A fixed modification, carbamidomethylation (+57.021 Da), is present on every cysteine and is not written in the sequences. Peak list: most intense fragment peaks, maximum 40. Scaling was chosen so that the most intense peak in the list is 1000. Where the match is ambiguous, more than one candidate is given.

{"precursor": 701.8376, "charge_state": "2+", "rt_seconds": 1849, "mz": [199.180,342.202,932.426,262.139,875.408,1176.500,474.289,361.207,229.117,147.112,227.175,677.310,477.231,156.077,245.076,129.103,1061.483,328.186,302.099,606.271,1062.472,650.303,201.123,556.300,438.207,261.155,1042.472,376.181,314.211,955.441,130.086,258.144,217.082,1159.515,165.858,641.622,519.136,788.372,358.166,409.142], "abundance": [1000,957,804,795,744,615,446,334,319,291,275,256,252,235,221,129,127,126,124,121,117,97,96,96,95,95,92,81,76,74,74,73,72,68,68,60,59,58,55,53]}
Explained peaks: a2 at 199.180 | b3 at 342.202 | y10 at 932.426 | y9 at 875.408 | y12 at 1176.500 | internal LD at 229.117 | y1 at 147.112 | b2 at 227.175 | y7 at 677.310 | y5 at 477.231 | internal DE at 245.076 | y1-H2O at 129.103 | internal DEG at 302.099 | y6 at 606.271 | internal LD-CO at 201.123 | y9²⁺ at 438.207 | y3 at 261.155 | y4 at 376.181 | y1-NH3 at 130.086 | internal TD at 217.082
Likeliest peptide: LLDEGPTAETDGGK (confidence 0.99)
Modified residues: none
Formula: C58H95N15O25
Error: -1.2 ppm
Backbone bonds with an ion: 10 of 13
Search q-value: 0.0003
Observed mass: 1401.661 Da

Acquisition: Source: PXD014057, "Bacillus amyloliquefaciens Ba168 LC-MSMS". Organism of origin: Bacillus amyloliquefaciens. Experimental condition: strain: Ba168 (CGMCC 6462); material: culture supernatant proteins; medium: inorganic nitrogen medium (glucose, ammonium sulfate); time: 72 h; extract: ammonium sulfate precipitate, tryptic digest. Digestion: trypsin. Data acquired on Q Exactive.